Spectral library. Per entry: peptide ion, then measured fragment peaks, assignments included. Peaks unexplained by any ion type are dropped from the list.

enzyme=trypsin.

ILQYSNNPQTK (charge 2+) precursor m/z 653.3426
```text
101.0721	479 "imm. Q"
136.0741	438 "imm. Y"
227.1735	228 "b(2)"
248.1615	122 "y(2)"
473.2735	579 "y(4)"
518.2993	225 "b(4)"
701.3578	205 "y(6)"
788.3897	706 "y(7)"
933.4332	153 "y(8)-H2O"
951.4518	999 "y(8)"
1061.5049	478 "y(9)-H2O"
1062.4855	481 "y(9)-NH3"
1079.5040	459 "y(9)"
1192.5848	153 "y(10)"
```
Reliability: 0.99

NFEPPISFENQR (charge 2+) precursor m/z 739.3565
```text
102.0562	49 "imm. E"
120.0807	108 "imm. F"
234.1240	141 "a(2)"
262.1169	109 "b(2)"
391.1609	79 "b(3)"
693.3317	72 "y(5)"
780.3632	165 "y(6)"
893.4474	61 "y(7)"
990.4999	201 "y(8)"
1087.5532	999 "y(9)"
1216.6008	52 "y(10)"
```
Reliability: 0.99